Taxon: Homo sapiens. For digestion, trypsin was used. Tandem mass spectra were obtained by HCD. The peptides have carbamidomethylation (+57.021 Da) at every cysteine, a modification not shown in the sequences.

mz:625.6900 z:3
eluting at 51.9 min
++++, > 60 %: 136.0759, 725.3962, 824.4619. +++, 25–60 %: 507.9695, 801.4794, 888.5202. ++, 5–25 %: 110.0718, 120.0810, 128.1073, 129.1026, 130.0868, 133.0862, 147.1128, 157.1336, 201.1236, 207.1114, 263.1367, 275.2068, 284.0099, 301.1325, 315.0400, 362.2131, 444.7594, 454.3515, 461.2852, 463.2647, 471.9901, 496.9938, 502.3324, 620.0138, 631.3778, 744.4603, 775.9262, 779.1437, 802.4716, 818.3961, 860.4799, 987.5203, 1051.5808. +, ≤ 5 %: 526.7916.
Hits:
#1 (ac)-LGLHYVVYSGLENIKK (90%)
PTMs: acetylation on the N-terminus
Calculated monoisotopic mass: 1874.0302 Da
Mass error: +9.6 ppm
Explained intensity: 75%
Cleavages seen: 11 of 15
Protein match: NmrA-like family domain-containing protein 1 (NMRAL1, Q9HBL8)
Organism: Homo sapiens
Peak identities:
147.11	y1
275.21	y2
502.33	y4
631.38	y5
744.46	y6
801.48	y7
888.52	y8
444.76	y8²⁺
1051.58	y9
860.48	y15²⁺
463.26	b4
725.40	b6
824.46	b7
987.52	b8
129.10	y1-H2O
130.09	y1-NH3
128.11	a1
620.01	p-NH3³⁺
263.14	internal YV
110.07	imm(H)
136.08	imm(Y)